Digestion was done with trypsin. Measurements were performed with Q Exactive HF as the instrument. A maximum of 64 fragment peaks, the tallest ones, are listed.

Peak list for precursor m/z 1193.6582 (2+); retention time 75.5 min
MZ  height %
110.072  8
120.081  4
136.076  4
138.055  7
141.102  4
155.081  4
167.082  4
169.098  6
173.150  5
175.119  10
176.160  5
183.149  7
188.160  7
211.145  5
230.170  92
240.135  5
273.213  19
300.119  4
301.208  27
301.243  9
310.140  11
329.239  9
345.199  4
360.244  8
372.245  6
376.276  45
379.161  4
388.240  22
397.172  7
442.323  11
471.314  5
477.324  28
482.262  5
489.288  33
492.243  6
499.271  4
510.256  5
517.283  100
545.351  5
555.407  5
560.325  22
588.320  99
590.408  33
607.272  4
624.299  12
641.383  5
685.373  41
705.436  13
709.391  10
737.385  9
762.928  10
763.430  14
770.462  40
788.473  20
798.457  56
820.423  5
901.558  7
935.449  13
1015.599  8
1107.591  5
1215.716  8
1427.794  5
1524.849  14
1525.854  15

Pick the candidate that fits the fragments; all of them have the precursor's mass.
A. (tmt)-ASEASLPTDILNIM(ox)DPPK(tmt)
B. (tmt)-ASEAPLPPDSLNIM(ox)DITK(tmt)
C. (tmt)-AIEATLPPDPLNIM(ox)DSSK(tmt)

Answer: B
b and y ions matched in the spectrum: 5 for A, 11 for B and 2 for C.

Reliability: 99%
Peak labels: [(141.102, "int(AP-CO)"), (169.098, "int(AP)"), (183.149, "int(PL-CO)"), (211.145, "int(PL)"), (230.170, "cleaved tag"), (273.213, "a(1)"), (300.119, "int(PDS)"), (301.208, "b(1)"), (310.140, "int(PPD)"), (360.244, "a(2)"), (376.276, "y(1)"), (388.240, "b(2)"), (397.172, "int(PPDS)"), (477.324, "y(2)"), (489.288, "a(3)"), (499.271, "b(3)-H2O"), (510.256, "int(PPDSL)"), (517.283, "b(3)"), (560.325, "a(4)"), (588.320, "b(4)"), (590.408, "y(3)"), (624.299, "int(PPDSLN)"), (685.373, "b(5)"), (705.436, "y(4)"), (770.462, "a(6)"), (788.473, "y(5)-CH4SO"), (798.457, "b(6)"), (901.558, "y(6)-CH4SO"), (1015.599, "y(7)-CH4SO"), (1107.591, "b(9)"), (1215.716, "y(9)-CH4SO"), (1427.794, "y(11)-CH4SO"), (1524.849, "y(12)-CH4SO"), (1525.854, "y(12)-CH4SO isotope")]